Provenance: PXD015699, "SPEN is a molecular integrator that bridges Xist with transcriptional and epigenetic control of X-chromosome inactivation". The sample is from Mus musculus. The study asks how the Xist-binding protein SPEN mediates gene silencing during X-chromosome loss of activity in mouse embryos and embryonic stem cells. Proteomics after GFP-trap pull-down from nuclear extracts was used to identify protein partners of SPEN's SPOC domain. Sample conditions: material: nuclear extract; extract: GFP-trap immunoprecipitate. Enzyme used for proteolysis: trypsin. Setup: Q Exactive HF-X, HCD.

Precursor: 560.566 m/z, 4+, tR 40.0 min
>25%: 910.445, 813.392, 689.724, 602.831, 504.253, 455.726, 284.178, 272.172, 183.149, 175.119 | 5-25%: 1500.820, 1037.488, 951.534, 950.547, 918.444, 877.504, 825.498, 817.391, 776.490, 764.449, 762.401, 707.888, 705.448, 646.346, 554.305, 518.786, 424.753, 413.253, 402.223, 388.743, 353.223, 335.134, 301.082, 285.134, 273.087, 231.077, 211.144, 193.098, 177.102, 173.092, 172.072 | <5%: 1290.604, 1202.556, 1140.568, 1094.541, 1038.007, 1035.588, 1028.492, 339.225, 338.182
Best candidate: TAPARVPALASPAGSLPDHVRR, probability 90%
Modifications: none | Chemical formula: C97H163N33O28 | Matched intensity: 30% | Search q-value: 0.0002 | From protein: DNA (cytosine-5)-methyltransferase 1 (Dnmt1, P13864) | Residues: 5-26 | Protein's organism: Mus musculus | Precursor neutral mass: 2238.235 Da
Matched peaks: {"y1 +R": 175.12, "y4^2 +HVR": 284.18, "y9^2": 518.79, "y10^2 +A": 554.31, "y11^2 +P": 602.83, "y11^3": 402.22, "y12^2 +S": 646.35, "y20^3": 689.72, "b2 +TA": 173.09, "b8": 764.45, "b11 +LAS": 1035.59, "y6-17": 762.40}